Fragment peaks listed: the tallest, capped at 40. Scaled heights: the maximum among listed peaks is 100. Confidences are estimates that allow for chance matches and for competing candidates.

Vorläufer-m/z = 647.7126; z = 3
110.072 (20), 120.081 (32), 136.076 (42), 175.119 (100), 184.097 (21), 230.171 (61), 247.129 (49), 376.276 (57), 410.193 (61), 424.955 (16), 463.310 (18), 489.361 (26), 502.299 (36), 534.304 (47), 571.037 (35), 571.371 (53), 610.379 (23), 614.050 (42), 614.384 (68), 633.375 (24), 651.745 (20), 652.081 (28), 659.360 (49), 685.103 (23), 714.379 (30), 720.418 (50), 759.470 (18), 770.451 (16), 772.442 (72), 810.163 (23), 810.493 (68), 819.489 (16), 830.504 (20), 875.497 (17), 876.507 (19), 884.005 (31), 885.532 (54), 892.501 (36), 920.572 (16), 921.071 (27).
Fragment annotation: y1+ +R 175.119, y4+ +VVE 502.299, y6+ +PD 714.379, y13++ 770.451, b5+ 759.470, b6+ +A 830.504, b9++ +LQR 614.384, b11++ +PD 720.418, b13++ +VV 819.489, b14++ +E 884.005, b13-H2O++ 810.493, b14-NH3++ 875.497, whole tag 230.171
Suggested sequence: (+229.16)-TAMLLALQRPDVVER [near certain]
Calculated mass: 1940.1080 Da; Error: +4.1 ppm; Backbone bonds with an ion: 7 of 14; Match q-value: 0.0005; Measured neutral mass: 1940.116 Da; Order not fixed by the main ion series: T1-A2, M3-L5, L7-R9, P10-D11

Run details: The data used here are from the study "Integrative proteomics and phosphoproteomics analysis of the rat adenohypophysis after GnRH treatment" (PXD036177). Material from Rattus norvegicus was analysed. The sample: material: adenohypophysis; multiplexed conditions: negative control and GnRH (gonadorelin) treated. Peptides were generated by digestion with trypsin. The spectra come from Q Exactive HF, and fragmentation was by HCD.